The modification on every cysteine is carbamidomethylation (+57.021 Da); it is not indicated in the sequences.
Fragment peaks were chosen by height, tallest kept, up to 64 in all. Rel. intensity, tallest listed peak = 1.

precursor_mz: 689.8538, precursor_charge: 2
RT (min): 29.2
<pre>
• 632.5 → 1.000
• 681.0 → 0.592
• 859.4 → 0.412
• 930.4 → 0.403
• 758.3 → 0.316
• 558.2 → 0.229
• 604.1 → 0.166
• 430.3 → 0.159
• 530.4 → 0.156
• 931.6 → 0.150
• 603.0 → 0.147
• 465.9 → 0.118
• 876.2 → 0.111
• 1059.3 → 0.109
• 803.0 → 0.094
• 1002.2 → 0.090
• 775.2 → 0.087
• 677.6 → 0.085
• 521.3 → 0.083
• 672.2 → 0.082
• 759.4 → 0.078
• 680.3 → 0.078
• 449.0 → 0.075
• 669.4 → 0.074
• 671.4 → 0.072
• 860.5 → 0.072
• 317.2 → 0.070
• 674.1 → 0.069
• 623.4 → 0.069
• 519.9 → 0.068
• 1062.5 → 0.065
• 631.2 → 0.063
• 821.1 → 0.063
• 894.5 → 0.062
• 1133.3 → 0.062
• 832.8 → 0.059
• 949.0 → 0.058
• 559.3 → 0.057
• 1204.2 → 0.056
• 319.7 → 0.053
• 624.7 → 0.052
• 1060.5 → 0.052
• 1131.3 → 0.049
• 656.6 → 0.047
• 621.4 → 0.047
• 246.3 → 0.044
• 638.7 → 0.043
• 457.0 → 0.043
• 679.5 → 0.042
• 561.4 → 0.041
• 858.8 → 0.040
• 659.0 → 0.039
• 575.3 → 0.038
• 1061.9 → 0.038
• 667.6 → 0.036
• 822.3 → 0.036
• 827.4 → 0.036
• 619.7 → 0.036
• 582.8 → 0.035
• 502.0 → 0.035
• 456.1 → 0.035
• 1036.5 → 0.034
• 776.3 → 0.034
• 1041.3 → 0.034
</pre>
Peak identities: 317.2 is y3, 430.3 is y8++ or y4, 449.0 is b4, 465.9 is y9++, 502.0 is b5-H2O, 519.9 is b5, 521.3 is y10-H2O++, 530.4 is y10++, 558.2 is y5, 559.3 is y5 M+1, 604.1 is y11++ or b6-NH3, 632.5 is y12++, 674.1 is b7-H2O, 681.0 is prec-H2O++, 758.3 is y7, 759.4 is y7 M+1, 821.1 is b8, 859.4 is y8, 860.5 is y8 M+1, 930.4 is y9, 931.6 is y9 M+1, 1059.3 is y10, 1133.3 is b11
Peptide candidates: {"DGFEATAEKLAAR": "confident, 99%"}
Modified residues: none
Molecular formula: C59H95N17O21
Monoisotopic mass: 1377.6888 Da
Precursor error: +3.0 ppm
Intensity explained: 66%
Bonds covered: 8 of 12

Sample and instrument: The specimen is from Trichococcus patagoniensis. Conditions of this sample: strain: DSM 18806T; material: cells; treatment: growth at 0 °C; extract: French press lysate, in-gel tryptic digest; fraction: gel slice b. Digest: trypsin. Fragmentation was carried out by CID, with LTQ Orbitrap as the instrument. Low-resolution MS/MS; allow 0.5 m/z on fragment masses.